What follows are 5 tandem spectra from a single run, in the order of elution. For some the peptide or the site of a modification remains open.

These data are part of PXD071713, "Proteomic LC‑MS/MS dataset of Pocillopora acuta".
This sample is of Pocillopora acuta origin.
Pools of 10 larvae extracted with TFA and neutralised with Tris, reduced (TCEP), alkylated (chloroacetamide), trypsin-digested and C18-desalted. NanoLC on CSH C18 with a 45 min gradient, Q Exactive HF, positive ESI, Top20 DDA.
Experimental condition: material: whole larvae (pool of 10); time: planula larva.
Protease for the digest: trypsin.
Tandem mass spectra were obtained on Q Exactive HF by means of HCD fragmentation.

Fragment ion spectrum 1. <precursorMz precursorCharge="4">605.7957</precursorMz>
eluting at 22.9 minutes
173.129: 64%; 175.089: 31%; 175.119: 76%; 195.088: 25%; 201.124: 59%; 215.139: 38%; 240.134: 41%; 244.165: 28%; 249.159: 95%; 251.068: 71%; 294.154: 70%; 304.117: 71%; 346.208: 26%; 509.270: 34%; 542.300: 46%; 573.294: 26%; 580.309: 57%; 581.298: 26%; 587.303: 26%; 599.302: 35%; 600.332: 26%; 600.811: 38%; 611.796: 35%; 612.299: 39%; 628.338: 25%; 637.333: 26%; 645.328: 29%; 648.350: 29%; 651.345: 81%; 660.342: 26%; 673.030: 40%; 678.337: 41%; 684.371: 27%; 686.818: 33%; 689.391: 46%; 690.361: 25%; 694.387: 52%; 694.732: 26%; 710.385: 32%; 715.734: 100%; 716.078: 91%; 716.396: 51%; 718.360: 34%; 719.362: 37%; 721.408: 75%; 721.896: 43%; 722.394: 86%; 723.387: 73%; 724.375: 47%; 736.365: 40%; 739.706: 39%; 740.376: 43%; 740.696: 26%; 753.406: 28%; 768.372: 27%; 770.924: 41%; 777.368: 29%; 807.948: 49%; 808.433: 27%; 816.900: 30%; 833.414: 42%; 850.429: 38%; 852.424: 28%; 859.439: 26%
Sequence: HGVPEM(+15.99)KLNAEMSQQAAAYAQK picked at isotope +2
Confidence: 0.85
Calculated monoisotopic mass: 2417.1468 Da | Intensity explained: 16% | Measured neutral mass: 2419.154 Da (M+2 peak)
Fragment annotation:
173.129: 64% [unassigned]; 175.089: 31% [unassigned]; 175.119: 76% [unassigned]; 195.088: 25% [b2]; 201.124: 59% [unassigned]; 215.139: 38% [unassigned]; 240.134: 41% [unassigned]; 244.165: 28% [unassigned]; 249.159: 95% [unassigned]; 251.068: 71% [unassigned]; 294.154: 70% [b3]; 304.117: 71% [unassigned]; 346.208: 26% [y3]; 509.270: 34% [y4]; 542.300: 46% [unassigned]; 573.294: 26% [unassigned]; 580.309: 57% [y5]; 581.298: 26% [unassigned]; 587.303: 26% [unassigned]; 599.302: 35% [unassigned]; 600.332: 26% [unassigned]; 600.811: 38% [unassigned]; 611.796: 35% [b11^2]; 612.299: 39% [b11^2+i]; 628.338: 25% [unassigned]; 637.333: 26% [unassigned]; 645.328: 29% [unassigned]; 648.350: 29% [unassigned]; 651.345: 81% [y6]; 660.342: 26% [unassigned]; 673.030: 40% [unassigned]; 678.337: 41% [unassigned]; 684.371: 27% [unassigned]; 686.818: 33% [unassigned]; 689.391: 46% [unassigned]; 690.361: 25% [unassigned]; 694.387: 52% [unassigned]; 694.732: 26% [unassigned]; 710.385: 32% [unassigned]; 715.734: 100% [unassigned]; 716.078: 91% [unassigned]; 716.396: 51% [unassigned]; 718.360: 34% [unassigned]; 719.362: 37% [unassigned]; 721.408: 75% [unassigned]; 721.896: 43% [unassigned]; 722.394: 86% [unassigned]; 723.387: 73% [unassigned]; 724.375: 47% [unassigned]; 736.365: 40% [unassigned]; 739.706: 39% [unassigned]; 740.376: 43% [unassigned]; 740.696: 26% [unassigned]; 753.406: 28% [unassigned]; 768.372: 27% [unassigned]; 770.924: 41% [unassigned]; 777.368: 29% [b7-18]; 807.948: 49% [unassigned]; 808.433: 27% [unassigned]; 816.900: 30% [unassigned]; 833.414: 42% [y8-17]; 850.429: 38% [unassigned]; 852.424: 28% [unassigned]; 859.439: 26% [unassigned]

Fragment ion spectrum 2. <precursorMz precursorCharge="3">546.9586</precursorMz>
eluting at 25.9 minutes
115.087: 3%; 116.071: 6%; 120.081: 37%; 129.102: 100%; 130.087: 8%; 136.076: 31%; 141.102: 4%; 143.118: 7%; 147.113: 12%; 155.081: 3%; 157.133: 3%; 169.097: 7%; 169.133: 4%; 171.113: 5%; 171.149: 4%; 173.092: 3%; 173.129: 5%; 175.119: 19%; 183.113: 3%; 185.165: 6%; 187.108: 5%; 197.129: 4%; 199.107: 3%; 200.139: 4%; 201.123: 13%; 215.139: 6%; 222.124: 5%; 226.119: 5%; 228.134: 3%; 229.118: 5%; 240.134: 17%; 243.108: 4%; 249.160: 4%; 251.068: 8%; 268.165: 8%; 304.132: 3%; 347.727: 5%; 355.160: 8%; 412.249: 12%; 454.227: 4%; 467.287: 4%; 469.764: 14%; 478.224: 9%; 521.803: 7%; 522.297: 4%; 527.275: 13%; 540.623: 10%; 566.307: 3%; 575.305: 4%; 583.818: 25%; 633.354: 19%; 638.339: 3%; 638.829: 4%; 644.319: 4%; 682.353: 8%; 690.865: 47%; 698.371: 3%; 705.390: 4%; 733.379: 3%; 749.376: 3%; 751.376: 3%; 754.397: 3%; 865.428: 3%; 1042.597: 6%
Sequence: EKDVLDDELHRLR picked at isotope +1
Confidence: 0.99
Calculated monoisotopic mass: 1636.8533 Da | Intensity explained: 32% | Measured neutral mass: 1637.854 Da (M+1 peak)
Fragment annotation:
115.087: 3% [unassigned]; 116.071: 6% [unassigned]; 120.081: 37% [unassigned]; 129.102: 100% [unassigned]; 130.087: 8% [unassigned]; 136.076: 31% [unassigned]; 141.102: 4% [unassigned]; 143.118: 7% [unassigned]; 147.113: 12% [unassigned]; 155.081: 3% [unassigned]; 157.133: 3% [unassigned]; 169.097: 7% [unassigned]; 169.133: 4% [unassigned]; 171.113: 5% [unassigned]; 171.149: 4% [unassigned]; 173.092: 3% [unassigned]; 173.129: 5% [unassigned]; 175.119: 19% [y1]; 183.113: 3% [unassigned]; 185.165: 6% [unassigned]; 187.108: 5% [unassigned]; 197.129: 4% [unassigned]; 199.107: 3% [unassigned]; 200.139: 4% [unassigned]; 201.123: 13% [unassigned]; 215.139: 6% [unassigned]; 222.124: 5% [unassigned]; 226.119: 5% [unassigned]; 228.134: 3% [unassigned]; 229.118: 5% [unassigned]; 240.134: 17% [b2-18]; 243.108: 4% [unassigned]; 249.160: 4% [unassigned]; 251.068: 8% [unassigned]; 268.165: 8% [unassigned]; 304.132: 3% [unassigned]; 347.727: 5% [y5^2]; 355.160: 8% [b3-18]; 412.249: 12% [y6^2]; 454.227: 4% [b4-18]; 467.287: 4% [unassigned]; 469.764: 14% [y7^2]; 478.224: 9% [unassigned]; 521.803: 7% [unassigned]; 522.297: 4% [unassigned]; 527.275: 13% [y8^2]; 540.623: 10% [p-18^3]; 566.307: 3% [unassigned]; 575.305: 4% [y9-17^2]; 583.818: 25% [y9^2]; 633.354: 19% [y10^2]; 638.339: 3% [unassigned]; 638.829: 4% [unassigned]; 644.319: 4% [unassigned]; 682.353: 8% [unassigned]; 690.865: 47% [y11^2]; 698.371: 3% [unassigned]; 705.390: 4% [unassigned]; 733.379: 3% [unassigned]; 749.376: 3% [unassigned]; 751.376: 3% [unassigned]; 754.397: 3% [unassigned]; 865.428: 3% [unassigned]; 1042.597: 6% [unassigned]

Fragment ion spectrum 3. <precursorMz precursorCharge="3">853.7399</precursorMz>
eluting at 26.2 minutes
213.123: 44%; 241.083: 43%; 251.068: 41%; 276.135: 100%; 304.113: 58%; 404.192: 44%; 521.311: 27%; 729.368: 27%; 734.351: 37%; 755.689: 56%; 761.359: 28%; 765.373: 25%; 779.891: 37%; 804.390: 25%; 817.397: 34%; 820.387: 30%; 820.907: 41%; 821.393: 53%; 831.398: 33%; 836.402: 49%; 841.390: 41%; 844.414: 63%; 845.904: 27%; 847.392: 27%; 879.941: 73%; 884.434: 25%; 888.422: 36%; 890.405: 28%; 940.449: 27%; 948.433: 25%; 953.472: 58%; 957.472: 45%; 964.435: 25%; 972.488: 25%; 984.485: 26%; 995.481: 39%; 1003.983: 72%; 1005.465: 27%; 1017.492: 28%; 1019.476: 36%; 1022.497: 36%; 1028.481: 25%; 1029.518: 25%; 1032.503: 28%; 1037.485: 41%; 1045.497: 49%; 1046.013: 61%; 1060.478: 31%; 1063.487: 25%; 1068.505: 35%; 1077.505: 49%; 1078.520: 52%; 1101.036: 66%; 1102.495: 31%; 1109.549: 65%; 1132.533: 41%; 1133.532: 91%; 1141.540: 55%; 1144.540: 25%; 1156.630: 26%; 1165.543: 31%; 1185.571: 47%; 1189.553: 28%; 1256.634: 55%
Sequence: FQQM(+15.99)TFAESSKAYTERDFQVK picked at isotope +2
Confidence: 0.99
Calculated monoisotopic mass: 2556.1955 Da | Intensity explained: 35% | Measured neutral mass: 2558.198 Da (M+2 peak)
Fragment annotation:
213.123: 44% [unassigned]; 241.083: 43% [unassigned]; 251.068: 41% [unassigned]; 276.135: 100% [b2]; 304.113: 58% [int(ESS)]; 404.192: 44% [b3]; 521.311: 27% [y4]; 729.368: 27% [unassigned]; 734.351: 37% [unassigned]; 755.689: 56% [unassigned]; 761.359: 28% [y19^3]; 765.373: 25% [unassigned]; 779.891: 37% [y13^2]; 804.390: 25% [unassigned]; 817.397: 34% [unassigned]; 820.387: 30% [unassigned]; 820.907: 41% [unassigned]; 821.393: 53% [unassigned]; 831.398: 33% [unassigned]; 836.402: 49% [unassigned]; 841.390: 41% [unassigned]; 844.414: 63% [y14^2]; 845.904: 27% [unassigned]; 847.392: 27% [p-17^3]; 879.941: 73% [y15^2]; 884.434: 25% [unassigned]; 888.422: 36% [unassigned]; 890.405: 28% [unassigned]; 940.449: 27% [unassigned]; 948.433: 25% [unassigned]; 953.472: 58% [y16^2]; 957.472: 45% [unassigned]; 964.435: 25% [unassigned]; 972.488: 25% [unassigned]; 984.485: 26% [unassigned]; 995.481: 39% [y17-17^2]; 1003.983: 72% [y17^2]; 1005.465: 27% [unassigned]; 1017.492: 28% [unassigned]; 1019.476: 36% [unassigned]; 1022.497: 36% [unassigned]; 1028.481: 25% [unassigned]; 1029.518: 25% [unassigned]; 1032.503: 28% [unassigned]; 1037.485: 41% [unassigned]; 1045.497: 49% [unassigned]; 1046.013: 61% [unassigned]; 1060.478: 31% [unassigned]; 1063.487: 25% [unassigned]; 1068.505: 35% [y18-18^2]; 1077.505: 49% [y18^2]; 1078.520: 52% [unassigned]; 1101.036: 66% [unassigned]; 1102.495: 31% [unassigned]; 1109.549: 65% [unassigned]; 1132.533: 41% [y19-18^2]; 1133.532: 91% [unassigned]; 1141.540: 55% [y19^2]; 1144.540: 25% [unassigned]; 1156.630: 26% [unassigned]; 1165.543: 31% [unassigned]; 1185.571: 47% [y9]; 1189.553: 28% [unassigned]; 1256.634: 55% [y10]

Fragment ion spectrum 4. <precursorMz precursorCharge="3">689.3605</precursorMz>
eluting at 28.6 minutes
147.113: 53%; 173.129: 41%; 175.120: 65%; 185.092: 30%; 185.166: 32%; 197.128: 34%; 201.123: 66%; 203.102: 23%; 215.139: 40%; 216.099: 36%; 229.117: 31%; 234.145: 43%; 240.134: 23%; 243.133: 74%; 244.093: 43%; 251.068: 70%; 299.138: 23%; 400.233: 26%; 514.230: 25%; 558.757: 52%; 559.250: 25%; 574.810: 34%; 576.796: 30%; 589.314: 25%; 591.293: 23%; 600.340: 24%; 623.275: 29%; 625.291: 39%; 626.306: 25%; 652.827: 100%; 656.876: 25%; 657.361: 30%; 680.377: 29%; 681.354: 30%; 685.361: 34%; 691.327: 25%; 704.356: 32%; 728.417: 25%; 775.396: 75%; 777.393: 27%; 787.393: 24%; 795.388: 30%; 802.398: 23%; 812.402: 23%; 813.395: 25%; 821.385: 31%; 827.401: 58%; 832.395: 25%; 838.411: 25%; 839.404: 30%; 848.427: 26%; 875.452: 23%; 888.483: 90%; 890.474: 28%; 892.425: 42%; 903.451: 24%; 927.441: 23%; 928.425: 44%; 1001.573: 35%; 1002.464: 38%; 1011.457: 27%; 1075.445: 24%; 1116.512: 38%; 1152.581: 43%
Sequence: DIRDGKYSQ(+0.98)ILANNLESK picked at isotope +1
Confidence: 0.55
Alternative assignments: DIRDGKYSQILANNLESK picked at isotope +2 (prob. 0.35)
The extra dalton could be deamidation or an isotope peak.
Measured neutral mass: 2065.060 Da (M+1 peak)
Fragment annotation, assuming the first:
147.113: 53% [y1]; 173.129: 41% [unassigned]; 175.120: 65% [unassigned]; 185.092: 30% [unassigned]; 185.166: 32% [unassigned]; 197.128: 34% [unassigned]; 201.123: 66% [a2]; 203.102: 23% [unassigned]; 215.139: 40% [unassigned]; 216.099: 36% [unassigned]; 229.117: 31% [b2]; 234.145: 43% [y2]; 240.134: 23% [unassigned]; 243.133: 74% [unassigned]; 244.093: 43% [unassigned]; 251.068: 70% [unassigned]; 299.138: 23% [unassigned]; 400.233: 26% [unassigned]; 514.230: 25% [unassigned]; 558.757: 52% [unassigned]; 559.250: 25% [unassigned]; 574.810: 34% [unassigned]; 576.796: 30% [unassigned]; 589.314: 25% [unassigned]; 591.293: 23% [unassigned]; 600.340: 24% [unassigned]; 623.275: 29% [unassigned]; 625.291: 39% [unassigned]; 626.306: 25% [unassigned]; 652.827: 100% [unassigned]; 656.876: 25% [unassigned]; 657.361: 30% [unassigned]; 680.377: 29% [unassigned]; 681.354: 30% [b12^2]; 685.361: 34% [b6]; 691.327: 25% [unassigned]; 704.356: 32% [y6]; 728.417: 25% [unassigned]; 775.396: 75% [y7]; 777.393: 27% [unassigned]; 787.393: 24% [unassigned]; 795.388: 30% [b14^2]; 802.398: 23% [unassigned]; 812.402: 23% [unassigned]; 813.395: 25% [unassigned]; 821.385: 31% [unassigned]; 827.401: 58% [unassigned]; 832.395: 25% [unassigned]; 838.411: 25% [unassigned]; 839.404: 30% [unassigned]; 848.427: 26% [b7]; 875.452: 23% [unassigned]; 888.483: 90% [y8]; 890.474: 28% [unassigned]; 892.425: 42% [unassigned]; 903.451: 24% [unassigned]; 927.441: 23% [unassigned]; 928.425: 44% [unassigned]; 1001.573: 35% [y9]; 1002.464: 38% [unassigned]; 1011.457: 27% [unassigned]; 1075.445: 24% [unassigned]; 1116.512: 38% [unassigned]; 1152.581: 43% [unassigned]

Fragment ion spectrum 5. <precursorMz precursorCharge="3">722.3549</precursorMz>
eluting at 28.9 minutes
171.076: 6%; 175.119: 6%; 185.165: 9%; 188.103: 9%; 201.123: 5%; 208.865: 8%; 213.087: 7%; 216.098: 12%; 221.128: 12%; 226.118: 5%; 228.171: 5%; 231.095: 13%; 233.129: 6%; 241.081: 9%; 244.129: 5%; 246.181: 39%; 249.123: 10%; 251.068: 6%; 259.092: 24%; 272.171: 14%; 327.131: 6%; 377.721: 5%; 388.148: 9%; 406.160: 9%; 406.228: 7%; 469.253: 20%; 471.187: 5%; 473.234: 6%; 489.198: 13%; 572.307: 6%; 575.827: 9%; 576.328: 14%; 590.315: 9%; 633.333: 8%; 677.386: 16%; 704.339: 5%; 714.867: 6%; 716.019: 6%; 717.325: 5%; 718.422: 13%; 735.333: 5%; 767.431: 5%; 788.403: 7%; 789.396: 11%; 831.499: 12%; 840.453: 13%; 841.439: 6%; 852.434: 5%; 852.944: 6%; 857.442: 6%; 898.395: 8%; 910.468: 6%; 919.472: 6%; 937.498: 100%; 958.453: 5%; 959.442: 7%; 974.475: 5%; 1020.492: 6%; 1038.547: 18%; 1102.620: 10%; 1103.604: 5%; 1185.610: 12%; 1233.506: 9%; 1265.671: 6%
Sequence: NTEDKFYYGDVLKQTDVK picked at isotope +2
Confidence: 0.90
Calculated monoisotopic mass: 2162.0532 Da | Intensity explained: 30% | Measured neutral mass: 2164.043 Da (M+2 peak)
Fragment annotation:
171.076: 6% [unassigned]; 175.119: 6% [unassigned]; 185.165: 9% [unassigned]; 188.103: 9% [a2]; 201.123: 5% [unassigned]; 208.865: 8% [unassigned]; 213.087: 7% [unassigned]; 216.098: 12% [b2]; 221.128: 12% [unassigned]; 226.118: 5% [unassigned]; 228.171: 5% [y2-18]; 231.095: 13% [unassigned]; 233.129: 6% [unassigned]; 241.081: 9% [unassigned]; 244.129: 5% [unassigned]; 246.181: 39% [y2]; 249.123: 10% [unassigned]; 251.068: 6% [unassigned]; 259.092: 24% [unassigned]; 272.171: 14% [unassigned]; 327.131: 6% [b3-18]; 377.721: 5% [unassigned]; 388.148: 9% [unassigned]; 406.160: 9% [unassigned]; 406.228: 7% [unassigned]; 469.253: 20% [unassigned]; 471.187: 5% [unassigned]; 473.234: 6% [int(KQTD)]; 489.198: 13% [unassigned]; 572.307: 6% [y5-18]; 575.827: 9% [unassigned]; 576.328: 14% [unassigned]; 590.315: 9% [y5]; 633.333: 8% [y11^2]; 677.386: 16% [unassigned]; 704.339: 5% [unassigned]; 714.867: 6% [y12^2]; 716.019: 6% [p-17^3]; 717.325: 5% [b6-18]; 718.422: 13% [y6]; 735.333: 5% [b6]; 767.431: 5% [unassigned]; 788.403: 7% [y13^2]; 789.396: 11% [unassigned]; 831.499: 12% [y7]; 840.453: 13% [unassigned]; 841.439: 6% [unassigned]; 852.434: 5% [unassigned]; 852.944: 6% [unassigned]; 857.442: 6% [unassigned]; 898.395: 8% [b7]; 910.468: 6% [unassigned]; 919.472: 6% [unassigned]; 937.498: 100% [unassigned]; 958.453: 5% [unassigned]; 959.442: 7% [b16^2]; 974.475: 5% [y16^2]; 1020.492: 6% [unassigned]; 1038.547: 18% [unassigned]; 1102.620: 10% [y10]; 1103.604: 5% [unassigned]; 1185.610: 12% [unassigned]; 1233.506: 9% [b10]; 1265.671: 6% [y11]